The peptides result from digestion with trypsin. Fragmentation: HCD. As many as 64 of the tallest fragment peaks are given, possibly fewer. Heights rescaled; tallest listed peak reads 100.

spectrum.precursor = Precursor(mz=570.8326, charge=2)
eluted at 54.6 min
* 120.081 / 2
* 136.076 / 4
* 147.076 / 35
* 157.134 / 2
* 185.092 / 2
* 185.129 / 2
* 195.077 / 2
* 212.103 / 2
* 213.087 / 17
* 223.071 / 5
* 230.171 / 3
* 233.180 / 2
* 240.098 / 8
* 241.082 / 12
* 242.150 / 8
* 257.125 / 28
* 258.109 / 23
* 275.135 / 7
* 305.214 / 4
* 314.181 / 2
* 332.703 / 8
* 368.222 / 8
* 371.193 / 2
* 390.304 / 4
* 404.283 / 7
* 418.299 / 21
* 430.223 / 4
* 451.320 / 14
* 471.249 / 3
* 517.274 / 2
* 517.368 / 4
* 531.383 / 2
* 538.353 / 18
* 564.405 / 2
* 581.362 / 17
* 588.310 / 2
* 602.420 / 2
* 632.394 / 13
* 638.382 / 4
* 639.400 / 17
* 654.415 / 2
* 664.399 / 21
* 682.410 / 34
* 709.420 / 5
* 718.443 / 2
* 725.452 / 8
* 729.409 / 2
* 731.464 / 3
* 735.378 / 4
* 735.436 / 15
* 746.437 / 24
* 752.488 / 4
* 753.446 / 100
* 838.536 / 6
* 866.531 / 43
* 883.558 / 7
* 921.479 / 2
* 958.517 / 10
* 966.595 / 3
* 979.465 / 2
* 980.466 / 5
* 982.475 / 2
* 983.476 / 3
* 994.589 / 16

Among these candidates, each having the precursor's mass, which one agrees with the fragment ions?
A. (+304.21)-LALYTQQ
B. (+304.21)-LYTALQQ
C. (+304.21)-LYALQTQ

Answer: B, (+304.21)-LYTALQQ. Matched b and y ions stand at 6 for A, 8 for B and 4 for C.

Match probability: 99%
Fragment annotation:
- b4+, 753.45
- b5+, 866.53
- y1+, 147.08
- b3+, 682.41
- y2-H2O+, 257.13
- y2-NH3+, 258.11
- b3-H2O+, 664.40
- b1+, 418.30
- b2+, 581.36
- b6+, 994.59
- b4-H2O+, 735.44
- internal-LQ, 242.15
- a4+, 725.45
- y2+, 275.14
- a5+, 838.54
- a1+, 390.30
- tag ion, 305.21
- imm. Y, 136.08
- a6+, 966.60
- internal-AL-CO, 157.13
- y3-NH3+, 371.19
- a3+, 654.42
- internal-AL, 185.13